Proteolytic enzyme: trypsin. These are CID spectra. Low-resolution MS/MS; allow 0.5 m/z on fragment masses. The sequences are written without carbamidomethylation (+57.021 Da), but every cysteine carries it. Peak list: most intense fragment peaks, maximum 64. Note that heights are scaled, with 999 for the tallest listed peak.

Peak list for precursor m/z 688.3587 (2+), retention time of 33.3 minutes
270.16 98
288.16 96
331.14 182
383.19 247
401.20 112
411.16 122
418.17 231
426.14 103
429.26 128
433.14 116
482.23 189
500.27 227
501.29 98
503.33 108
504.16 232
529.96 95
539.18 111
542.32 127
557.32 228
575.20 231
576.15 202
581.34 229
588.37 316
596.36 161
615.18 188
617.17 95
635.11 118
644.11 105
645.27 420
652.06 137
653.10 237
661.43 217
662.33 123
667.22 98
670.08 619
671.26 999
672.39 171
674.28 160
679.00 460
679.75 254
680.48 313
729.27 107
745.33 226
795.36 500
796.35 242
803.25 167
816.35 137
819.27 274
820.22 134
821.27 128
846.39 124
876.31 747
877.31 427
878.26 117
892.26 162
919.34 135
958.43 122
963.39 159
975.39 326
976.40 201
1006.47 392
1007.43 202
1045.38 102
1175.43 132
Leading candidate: SISIVGGADGTSPSK
Estimated confidence: 99%
Could also be: nothing close
Calculated monoisotopic mass: 1374.6991 Da
Mass error: +2.7 ppm
Marked peaks: 876.31 y10, 679.00 precursor-H2O 2+, 877.31 y10 isotope, 645.27 y14 2+, 975.39 y11, 588.37 y13 2+, 819.27 y9, 383.19 b4-H2O, 418.17 y4, 557.32 b6, 500.27 b5, 976.40 y11 isotope, 482.23 b5-H2O, 331.14 y3, 596.36 b7-H2O, 820.22 y9 isotope, 1175.43 y13, 958.43 b11, 401.20 b4, 539.18 b6-H2O, 1045.38 b12, 667.22 b8-H2O, 270.16 b3-H2O, 501.29 b5 isotope, 288.16 b3